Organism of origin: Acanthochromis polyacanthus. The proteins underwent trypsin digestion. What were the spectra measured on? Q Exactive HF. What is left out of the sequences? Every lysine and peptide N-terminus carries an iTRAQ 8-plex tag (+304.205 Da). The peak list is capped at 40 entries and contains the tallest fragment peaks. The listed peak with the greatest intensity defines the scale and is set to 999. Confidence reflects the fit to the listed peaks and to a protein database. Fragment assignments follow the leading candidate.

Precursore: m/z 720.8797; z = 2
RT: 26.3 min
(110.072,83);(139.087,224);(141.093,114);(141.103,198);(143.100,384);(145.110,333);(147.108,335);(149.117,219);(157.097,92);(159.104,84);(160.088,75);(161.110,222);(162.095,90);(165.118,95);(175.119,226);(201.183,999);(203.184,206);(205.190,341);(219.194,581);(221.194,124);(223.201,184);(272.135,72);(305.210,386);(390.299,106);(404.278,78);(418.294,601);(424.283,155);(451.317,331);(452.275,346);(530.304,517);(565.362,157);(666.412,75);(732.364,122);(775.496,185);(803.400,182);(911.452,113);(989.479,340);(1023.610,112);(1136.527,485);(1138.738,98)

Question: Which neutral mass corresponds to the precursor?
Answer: 1439.745 Da, obtained as 2 × (m/z − 1.00728).

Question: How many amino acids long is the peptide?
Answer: 9 residues long.

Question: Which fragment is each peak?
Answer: y(1) at 175.119; y(4) at 530.304; y(6) at 732.364; y(7) at 803.400; y(8) at 989.479; b(5) at 911.452; y(2)-NH3 at 272.135; a(1) at 424.283; whole tag at 305.210

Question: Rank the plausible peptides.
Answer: FWASDLQNR, probability 0.99

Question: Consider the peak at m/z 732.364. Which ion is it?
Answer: m/z 732.364 represents y(6), namely the last 6 residues (SDLQNR), charge 1+.

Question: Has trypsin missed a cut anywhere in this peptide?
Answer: No missed cleavages.